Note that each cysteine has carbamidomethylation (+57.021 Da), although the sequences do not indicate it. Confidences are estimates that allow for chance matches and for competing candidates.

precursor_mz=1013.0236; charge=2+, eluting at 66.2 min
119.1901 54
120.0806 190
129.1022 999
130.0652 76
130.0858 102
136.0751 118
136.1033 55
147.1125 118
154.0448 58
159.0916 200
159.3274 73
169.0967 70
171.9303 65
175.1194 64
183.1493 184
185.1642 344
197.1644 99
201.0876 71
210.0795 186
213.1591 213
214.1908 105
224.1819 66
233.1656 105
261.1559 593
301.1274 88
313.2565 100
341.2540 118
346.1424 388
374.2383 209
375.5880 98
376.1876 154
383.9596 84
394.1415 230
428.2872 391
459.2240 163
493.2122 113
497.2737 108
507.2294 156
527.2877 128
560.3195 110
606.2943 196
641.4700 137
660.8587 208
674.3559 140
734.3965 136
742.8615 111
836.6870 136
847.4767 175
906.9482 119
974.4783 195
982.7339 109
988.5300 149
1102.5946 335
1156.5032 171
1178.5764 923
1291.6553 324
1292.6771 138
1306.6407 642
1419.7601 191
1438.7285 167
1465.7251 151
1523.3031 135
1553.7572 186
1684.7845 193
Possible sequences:
  KIVMDFLGFNWNWINK - 0.99
Modified residues: none | Elemental formula: C98H141N23O22S | Matched intensity: 54% | Protein match: Hypoxia-inducible factor 1-alpha inhibitor (HIF1AN, Q9NWT6) | Residues the ladder does not order: K1-V3, G8-F9, N10-W11
Fragment ions: y1 147.1125, y2 261.1559, y3 374.2383, y4 560.3195, y5 674.3559, y7 974.4783, y9 1178.5764, y10 1291.6553, y11 1438.7285, y12 1553.7572, y13 1684.7845, b3 341.2540, b6 734.3965, b7 847.4767, b12 1465.7251, y1-H2O 129.1022, y1-NH3 130.0858, a2 214.1908, a3 313.2565, internal VMD 346.1424, internal DFL 376.1876, internal MDF 394.1415, internal IVMD 459.2240, internal VMDF 493.2122, internal MDFL 507.2294, imm. F 120.0806, imm. W 159.0916

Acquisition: Species: Homo sapiens. Proteins were proteolysed with trypsin. The experiment used HCD for fragmentation.